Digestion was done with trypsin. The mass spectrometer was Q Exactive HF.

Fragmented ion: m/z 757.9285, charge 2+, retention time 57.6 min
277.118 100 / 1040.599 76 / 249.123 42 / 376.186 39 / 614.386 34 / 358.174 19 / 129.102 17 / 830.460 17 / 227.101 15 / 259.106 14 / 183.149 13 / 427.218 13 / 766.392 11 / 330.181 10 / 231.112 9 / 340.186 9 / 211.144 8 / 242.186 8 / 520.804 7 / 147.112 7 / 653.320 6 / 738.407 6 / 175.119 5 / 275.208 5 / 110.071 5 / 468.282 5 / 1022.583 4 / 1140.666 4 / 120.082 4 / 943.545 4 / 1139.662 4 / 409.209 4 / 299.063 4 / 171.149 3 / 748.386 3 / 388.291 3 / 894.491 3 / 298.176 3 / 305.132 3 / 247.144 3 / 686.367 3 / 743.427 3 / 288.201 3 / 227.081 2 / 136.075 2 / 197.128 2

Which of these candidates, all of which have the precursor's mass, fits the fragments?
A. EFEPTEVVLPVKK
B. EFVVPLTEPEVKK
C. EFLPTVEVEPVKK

Answer: B (EFVVPLTEPEVKK). Matched b and y ions stand at 3 for A, 9 for B and 3 for C.

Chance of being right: 99%
Annotated peaks:
y1 147.112
y2 275.208
y7 830.460
y8 943.545
y9 1040.599
y9 2+ 520.804
y10 1139.662
b2 277.118
b3 376.186
y1-H2O 129.102
y9-H2O 1022.583
b2-H2O 259.106
b3-H2O 358.174
a2 249.123
internal PL-CO 183.149
internal VP 197.128
internal PL 211.144
internal EP 227.101
internal FV 247.144
immonium F 120.082
y10 13C 1140.666